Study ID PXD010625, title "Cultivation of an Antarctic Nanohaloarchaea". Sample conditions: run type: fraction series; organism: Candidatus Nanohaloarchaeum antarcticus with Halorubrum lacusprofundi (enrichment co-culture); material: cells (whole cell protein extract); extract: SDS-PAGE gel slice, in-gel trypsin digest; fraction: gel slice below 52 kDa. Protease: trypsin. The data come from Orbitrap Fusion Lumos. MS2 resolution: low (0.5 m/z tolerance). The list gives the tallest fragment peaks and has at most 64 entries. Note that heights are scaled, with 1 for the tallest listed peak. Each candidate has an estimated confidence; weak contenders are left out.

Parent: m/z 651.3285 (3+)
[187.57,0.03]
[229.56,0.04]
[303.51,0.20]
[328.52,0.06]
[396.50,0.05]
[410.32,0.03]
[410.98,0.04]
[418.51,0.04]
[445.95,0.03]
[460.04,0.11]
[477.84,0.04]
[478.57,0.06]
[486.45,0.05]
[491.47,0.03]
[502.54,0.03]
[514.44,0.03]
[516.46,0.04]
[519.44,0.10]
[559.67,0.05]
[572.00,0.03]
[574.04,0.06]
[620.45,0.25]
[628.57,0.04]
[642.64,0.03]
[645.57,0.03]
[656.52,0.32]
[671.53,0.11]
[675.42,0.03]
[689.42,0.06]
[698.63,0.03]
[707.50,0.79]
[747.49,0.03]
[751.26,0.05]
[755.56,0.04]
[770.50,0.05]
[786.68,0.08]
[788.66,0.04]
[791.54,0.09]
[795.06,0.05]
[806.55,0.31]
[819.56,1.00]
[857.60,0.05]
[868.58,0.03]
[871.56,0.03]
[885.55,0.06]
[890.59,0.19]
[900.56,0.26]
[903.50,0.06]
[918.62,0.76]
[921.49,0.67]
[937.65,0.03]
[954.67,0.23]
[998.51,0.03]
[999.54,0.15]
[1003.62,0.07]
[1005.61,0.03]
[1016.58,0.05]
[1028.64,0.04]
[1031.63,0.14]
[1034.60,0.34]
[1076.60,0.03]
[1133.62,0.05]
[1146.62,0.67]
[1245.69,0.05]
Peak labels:
  303.51 y2
  519.44 y4
  620.45 y5
  707.50 y6
  806.55 y7
  921.49 y8
  1034.60 y9
  486.45 b4
  656.52 b6
  819.56 b7
  410.32 b7++
  918.62 b8
  460.04 b8++
  1031.63 b9
  516.46 b9++
  1146.62 b10
  574.04 b10++
  1245.69 b11
  689.42 y6-H2O
  900.56 b8-H2O
  890.59 a8
  791.54 y14++ or a7
Call: VRDDGLYVLDVSTTDQR
Confidence: confident, 99%
Modifications: none | Chemical formula: C82H134N24O31 | Theoretical neutral mass: 1950.9647 Da | Intensity explained: 76% | Cleavages seen: 10 of 16 | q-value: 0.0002 | Precursor neutral mass: 1950.964 Da | Order not fixed by the main ion series: V1-D4, G5-L6, T14-D15, Q16-R17